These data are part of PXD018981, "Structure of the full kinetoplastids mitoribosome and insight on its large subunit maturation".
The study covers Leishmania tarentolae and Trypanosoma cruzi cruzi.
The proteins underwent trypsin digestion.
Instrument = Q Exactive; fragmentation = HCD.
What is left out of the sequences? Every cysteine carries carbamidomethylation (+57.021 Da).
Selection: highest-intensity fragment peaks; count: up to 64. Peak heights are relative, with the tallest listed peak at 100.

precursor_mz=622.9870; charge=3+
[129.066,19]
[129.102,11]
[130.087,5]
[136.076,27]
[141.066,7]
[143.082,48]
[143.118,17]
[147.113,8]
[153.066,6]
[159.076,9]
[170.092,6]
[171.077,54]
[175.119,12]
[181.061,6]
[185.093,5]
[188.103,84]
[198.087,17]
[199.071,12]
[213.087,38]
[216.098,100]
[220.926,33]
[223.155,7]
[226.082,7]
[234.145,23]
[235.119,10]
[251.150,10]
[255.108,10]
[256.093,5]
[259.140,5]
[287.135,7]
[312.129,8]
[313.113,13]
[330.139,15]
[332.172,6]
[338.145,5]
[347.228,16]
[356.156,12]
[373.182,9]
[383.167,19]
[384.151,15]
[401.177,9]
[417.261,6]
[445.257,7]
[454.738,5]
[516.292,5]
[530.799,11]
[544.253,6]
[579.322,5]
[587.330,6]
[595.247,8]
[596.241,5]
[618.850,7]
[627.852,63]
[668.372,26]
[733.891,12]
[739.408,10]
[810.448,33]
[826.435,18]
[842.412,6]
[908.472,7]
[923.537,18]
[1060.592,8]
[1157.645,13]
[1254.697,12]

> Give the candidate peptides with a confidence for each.
NTGGAPDPPHIAAPSHLSK [firm]

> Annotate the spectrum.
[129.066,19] int. GA
[129.102,11] y1-H2O+
[130.087,5] y1-NH3+
[136.076,27] ?
[141.066,7] int. TG-H2O
[143.082,48] int. AA
[143.118,17] ?
[147.113,8] y1+
[153.066,6] ?
[159.076,9] int. TG
[170.092,6] ?
[171.077,54] ?
[175.119,12] ?
[181.061,6] ?
[185.093,5] int. PS
[188.103,84] a2+
[198.087,17] b2-H2O+
[199.071,12] b2-NH3+
[213.087,38] int. PD
[216.098,100] b2+
[220.926,33] ?
[223.155,7] int. HI-CO
[226.082,7] ?
[234.145,23] y2+
[235.119,10] int. PH
[251.150,10] int. HI
[255.108,10] b3-H2O+
[256.093,5] b3-NH3+
[259.140,5] ?
[287.135,7] int. TGGA
[312.129,8] b4-H2O+
[313.113,13] b4-NH3+
[330.139,15] b4+
[332.172,6] int. PPH
[338.145,5] ?
[347.228,16] y3+
[356.156,12] ?
[373.182,9] a5+
[383.167,19] b5-H2O+
[384.151,15] b5-NH3+
[401.177,9] b5+
[417.261,6] ?
[445.257,7] int. PPHI
[454.738,5] ?
[516.292,5] int. PPHIA
[530.799,11] y10++
[544.253,6] int. PDPPH
[579.322,5] y11++
[587.330,6] int. PPHIAA
[595.247,8] b7-H2O+
[596.241,5] ?
[618.850,7] y12-H2O++
[627.852,63] y12++
[668.372,26] y6+
[733.891,12] y14++
[739.408,10] y7+
[810.448,33] y8+
[826.435,18] y17++
[842.412,6] ?
[908.472,7] ?
[923.537,18] y9+
[1060.592,8] y10+
[1157.645,13] y11+
[1254.697,12] y12+

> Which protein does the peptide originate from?
Uncharacterized protein (LtaPh_1708400, A0A640KF08, Leishmania tarentolae), residues 757 to 775.

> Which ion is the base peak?
m/z 216.098 is assigned as b2+, that is, the first 2 residues (NT), charge 1+.